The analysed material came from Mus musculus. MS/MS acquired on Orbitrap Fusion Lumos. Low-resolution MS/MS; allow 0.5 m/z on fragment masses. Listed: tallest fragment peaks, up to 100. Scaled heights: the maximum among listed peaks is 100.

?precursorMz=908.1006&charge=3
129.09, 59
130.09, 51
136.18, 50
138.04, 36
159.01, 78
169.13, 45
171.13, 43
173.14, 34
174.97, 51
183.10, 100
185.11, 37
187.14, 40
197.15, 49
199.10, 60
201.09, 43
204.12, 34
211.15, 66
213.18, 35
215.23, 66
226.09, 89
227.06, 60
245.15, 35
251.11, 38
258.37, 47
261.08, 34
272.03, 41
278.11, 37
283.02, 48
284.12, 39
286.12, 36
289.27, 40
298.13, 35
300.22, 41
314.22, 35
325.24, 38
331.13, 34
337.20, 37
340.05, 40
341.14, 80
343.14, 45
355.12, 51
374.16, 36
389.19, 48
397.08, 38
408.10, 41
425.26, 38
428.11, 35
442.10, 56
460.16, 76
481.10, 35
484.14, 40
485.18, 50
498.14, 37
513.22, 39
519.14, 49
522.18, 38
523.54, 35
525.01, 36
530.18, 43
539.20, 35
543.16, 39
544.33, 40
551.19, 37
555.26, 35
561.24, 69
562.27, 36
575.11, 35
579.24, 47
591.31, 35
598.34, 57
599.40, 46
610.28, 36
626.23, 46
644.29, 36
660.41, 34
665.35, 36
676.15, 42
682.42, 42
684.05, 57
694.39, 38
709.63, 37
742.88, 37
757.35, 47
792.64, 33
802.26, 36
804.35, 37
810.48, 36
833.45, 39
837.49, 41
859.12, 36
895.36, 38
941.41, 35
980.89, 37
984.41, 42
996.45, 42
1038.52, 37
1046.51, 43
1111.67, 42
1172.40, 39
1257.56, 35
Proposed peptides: no confident match